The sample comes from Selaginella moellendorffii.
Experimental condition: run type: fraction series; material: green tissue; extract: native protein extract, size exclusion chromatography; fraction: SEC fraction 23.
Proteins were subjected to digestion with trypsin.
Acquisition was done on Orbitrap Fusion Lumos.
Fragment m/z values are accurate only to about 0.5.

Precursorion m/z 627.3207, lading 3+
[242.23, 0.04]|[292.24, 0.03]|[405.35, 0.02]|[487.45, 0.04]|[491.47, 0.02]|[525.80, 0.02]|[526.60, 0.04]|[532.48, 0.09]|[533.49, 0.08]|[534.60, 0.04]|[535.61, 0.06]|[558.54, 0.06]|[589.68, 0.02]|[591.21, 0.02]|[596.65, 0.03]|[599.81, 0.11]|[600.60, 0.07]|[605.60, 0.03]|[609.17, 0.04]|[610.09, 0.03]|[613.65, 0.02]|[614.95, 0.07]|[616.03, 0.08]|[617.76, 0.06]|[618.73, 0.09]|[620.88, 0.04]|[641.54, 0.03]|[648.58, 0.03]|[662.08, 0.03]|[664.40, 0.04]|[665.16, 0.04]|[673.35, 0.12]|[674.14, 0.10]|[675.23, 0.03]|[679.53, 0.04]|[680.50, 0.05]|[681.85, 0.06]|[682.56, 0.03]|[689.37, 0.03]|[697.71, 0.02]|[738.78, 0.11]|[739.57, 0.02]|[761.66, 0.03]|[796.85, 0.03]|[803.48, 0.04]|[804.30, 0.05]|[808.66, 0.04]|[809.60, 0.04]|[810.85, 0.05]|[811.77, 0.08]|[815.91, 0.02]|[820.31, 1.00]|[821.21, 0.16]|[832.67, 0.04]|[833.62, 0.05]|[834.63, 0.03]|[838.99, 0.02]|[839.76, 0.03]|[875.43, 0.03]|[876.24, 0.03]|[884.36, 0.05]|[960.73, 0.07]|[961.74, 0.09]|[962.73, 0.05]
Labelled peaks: 689.37 (y6), 803.48 (y7), 738.78 (y13 2+), 820.31 (y14 2+), 242.23 (b2), 405.35 (b3)
Candidate: IQYLTGHYTNMAQAIR [99%]
Mods: none
Monoisotopic mass: 1878.9411 Da
Precursor mass error: -0.4 ppm
Share of listed intensity explained: 31%
Backbone bonds with an ion: 4 of 15
Species: Selaginella moellendorffii